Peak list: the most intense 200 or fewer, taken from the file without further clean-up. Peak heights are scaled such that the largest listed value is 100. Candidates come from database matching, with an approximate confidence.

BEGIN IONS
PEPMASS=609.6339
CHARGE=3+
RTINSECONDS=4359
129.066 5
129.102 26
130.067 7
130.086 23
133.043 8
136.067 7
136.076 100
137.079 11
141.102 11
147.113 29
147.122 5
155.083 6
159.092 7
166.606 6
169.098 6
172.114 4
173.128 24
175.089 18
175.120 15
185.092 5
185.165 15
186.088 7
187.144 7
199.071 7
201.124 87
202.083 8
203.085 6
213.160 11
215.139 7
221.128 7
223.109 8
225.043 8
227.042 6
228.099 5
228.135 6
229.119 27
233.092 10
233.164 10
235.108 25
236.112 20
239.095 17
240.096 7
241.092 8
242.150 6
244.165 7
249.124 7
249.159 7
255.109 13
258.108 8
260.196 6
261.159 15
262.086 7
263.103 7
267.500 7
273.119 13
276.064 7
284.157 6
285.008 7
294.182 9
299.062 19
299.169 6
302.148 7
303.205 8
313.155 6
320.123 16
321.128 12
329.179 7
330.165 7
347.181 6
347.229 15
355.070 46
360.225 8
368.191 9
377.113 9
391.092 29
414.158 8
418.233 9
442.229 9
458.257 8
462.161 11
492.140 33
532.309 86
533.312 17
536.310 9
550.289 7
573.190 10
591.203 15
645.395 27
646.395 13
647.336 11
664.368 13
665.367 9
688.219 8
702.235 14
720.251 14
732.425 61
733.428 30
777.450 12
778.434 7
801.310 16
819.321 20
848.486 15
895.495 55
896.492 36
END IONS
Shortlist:
1) DLTC[+57.0215]DDVIYSLGQSLK (99%)
Bonds covered: 11 of 15; Observed mass: 1825.880 Da
Matched peaks: 147.113 [y1] | 260.196 [y2] | 347.229 [y3] | 532.309 [y5] | 645.395 [y6] | 732.425 [y7] | 895.495 [y8] | 229.119 [b2] | 330.165 [b3] | 720.251 [b6] | 819.321 [b7] | 129.102 [y1-H2O] | 130.086 [y1-NH3] | 458.257 [y4-NH3] | 702.235 [b6-H2O] | 801.310 [b7-H2O] | 201.124 [a2] | 185.165 [int. VI-CO] | 186.088 [int. GQ] | 187.144 [int. LT-CO] | 213.160 [int. VI] | 215.139 [int. LT] | 255.109 [int. GQS-H2O] | 262.086 [int. TC[+57.0215]] | 273.119 [int. GQS] | 276.064 [int. C[+57.0215]D] | 299.169 [int. LGQ] | 377.113 [int. TC[+57.0215]D] | 391.092 [int. C[+57.0215]DD] | 492.140 [int. TC[+57.0215]DD] | 133.043 [C(cam) immonium] | 136.076 [Y immonium] | 137.079 [Y immonium isotope] | 533.312 [y5 isotope] | 646.395 [y6 isotope] | 733.428 [y7 isotope] | 896.492 [y8 isotope]

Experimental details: Protease used: trypsin. Peptides were fragmented with HCD.